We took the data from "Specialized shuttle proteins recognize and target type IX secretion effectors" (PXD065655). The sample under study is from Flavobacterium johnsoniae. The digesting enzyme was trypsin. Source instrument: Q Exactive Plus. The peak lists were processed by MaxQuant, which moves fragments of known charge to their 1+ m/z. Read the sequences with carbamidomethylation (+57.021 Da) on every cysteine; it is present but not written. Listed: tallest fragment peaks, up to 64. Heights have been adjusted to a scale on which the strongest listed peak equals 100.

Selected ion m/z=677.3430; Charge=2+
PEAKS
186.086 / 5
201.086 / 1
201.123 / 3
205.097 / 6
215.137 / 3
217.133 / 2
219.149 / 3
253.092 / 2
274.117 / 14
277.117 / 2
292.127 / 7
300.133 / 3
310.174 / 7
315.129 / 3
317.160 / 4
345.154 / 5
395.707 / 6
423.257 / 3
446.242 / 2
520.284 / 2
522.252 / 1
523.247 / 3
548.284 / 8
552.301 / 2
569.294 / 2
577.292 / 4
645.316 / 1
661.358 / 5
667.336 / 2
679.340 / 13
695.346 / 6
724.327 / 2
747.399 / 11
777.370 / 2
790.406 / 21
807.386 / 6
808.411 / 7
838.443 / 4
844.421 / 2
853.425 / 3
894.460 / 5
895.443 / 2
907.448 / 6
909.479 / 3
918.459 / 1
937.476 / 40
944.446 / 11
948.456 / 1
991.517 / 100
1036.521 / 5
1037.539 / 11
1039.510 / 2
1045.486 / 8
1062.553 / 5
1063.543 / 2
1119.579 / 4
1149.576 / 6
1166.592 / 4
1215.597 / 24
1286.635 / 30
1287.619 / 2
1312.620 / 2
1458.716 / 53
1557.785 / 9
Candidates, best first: {"GFSAPFGLTTAER": "very strong"}
Elemental formula: C61H92N16O19; Calculated mass: 1352.6725 Da; Error: -0.8 ppm; Bonds covered: 6 of 12; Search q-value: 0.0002; From protein: Glycoside hydrolase (BKM63_19740, A0A1J7BND2); Taxon: Flavobacterium johnsoniae
Peak identities: 577.292 y5 | 747.399 y7 | 894.460 y8 | 991.517 y9 | 1062.553 y10 | 1149.576 y11 | 205.097 b2 | 292.127 b3 | 274.117 b3-H2O | 345.154 b4-H2O